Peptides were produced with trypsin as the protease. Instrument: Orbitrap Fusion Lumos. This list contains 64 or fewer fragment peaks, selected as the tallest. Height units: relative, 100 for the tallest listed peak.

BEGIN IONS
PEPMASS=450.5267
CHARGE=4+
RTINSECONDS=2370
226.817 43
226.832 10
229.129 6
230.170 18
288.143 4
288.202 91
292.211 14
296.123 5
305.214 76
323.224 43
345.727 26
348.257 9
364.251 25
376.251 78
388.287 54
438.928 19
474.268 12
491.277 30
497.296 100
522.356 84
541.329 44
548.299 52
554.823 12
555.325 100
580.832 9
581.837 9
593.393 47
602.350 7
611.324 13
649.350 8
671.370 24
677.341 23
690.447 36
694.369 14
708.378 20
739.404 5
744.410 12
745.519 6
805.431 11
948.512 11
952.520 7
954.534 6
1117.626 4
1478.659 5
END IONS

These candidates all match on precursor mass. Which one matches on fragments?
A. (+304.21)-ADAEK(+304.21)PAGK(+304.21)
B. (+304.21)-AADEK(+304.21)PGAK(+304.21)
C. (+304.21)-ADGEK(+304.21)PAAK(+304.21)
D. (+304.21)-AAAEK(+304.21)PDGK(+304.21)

Which one? C, (+304.21)-ADGEK(+304.21)PAAK(+304.21). Number of matched b and y ions: 2 for A, 2 for B, 9 for C and 1 for D.

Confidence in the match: 99%
Labelled peaks: 555.325 b5^2 | 522.356 y2 | 376.251 b1 | 305.214 intact tag | 548.299 b3 | 593.393 y3 | 690.447 y4 | 491.277 b2 | 345.727 y4^2 | 677.341 b4 | 348.257 a1 | 649.350 a4